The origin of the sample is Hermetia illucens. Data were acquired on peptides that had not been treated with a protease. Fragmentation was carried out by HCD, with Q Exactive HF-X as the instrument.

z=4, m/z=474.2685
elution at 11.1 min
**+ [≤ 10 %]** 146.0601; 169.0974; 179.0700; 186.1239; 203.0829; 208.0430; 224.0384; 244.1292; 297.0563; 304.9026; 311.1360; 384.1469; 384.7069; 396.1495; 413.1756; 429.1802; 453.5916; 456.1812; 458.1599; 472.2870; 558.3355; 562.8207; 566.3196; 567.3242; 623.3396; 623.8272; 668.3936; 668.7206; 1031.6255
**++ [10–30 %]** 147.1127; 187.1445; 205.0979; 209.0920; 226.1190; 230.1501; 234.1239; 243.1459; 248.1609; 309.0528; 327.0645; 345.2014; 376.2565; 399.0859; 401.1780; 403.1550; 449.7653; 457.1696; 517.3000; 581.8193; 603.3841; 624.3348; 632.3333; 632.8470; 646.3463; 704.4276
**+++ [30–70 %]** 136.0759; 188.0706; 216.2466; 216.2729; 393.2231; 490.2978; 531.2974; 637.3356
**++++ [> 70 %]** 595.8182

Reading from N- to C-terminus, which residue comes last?
K, that is, lysine.

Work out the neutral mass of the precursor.
Applying (m/z − 1.00728) × 4 yields 1893.045 Da.

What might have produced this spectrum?
KQRRTDLYETINKTK
Assignment confidence: 0.99

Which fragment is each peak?
ion	m/z
imm. Y	136.0759
y1	147.1127
y2-H2O	230.1501
int. NK	243.1459
y2	248.1609
y3	376.2565
b6-NH3^2	384.7069
b6^2	393.2231
b7^2	449.7653
y4-H2O	472.2870
y4	490.2978
b8^2	531.2974
b9^2	595.8182
y5	603.3841
b10-H2O^2	637.3356
b10^2	646.3463
y6	704.4276

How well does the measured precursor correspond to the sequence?
m/z calculated: 474.2681. Resulting error: +0.9 ppm.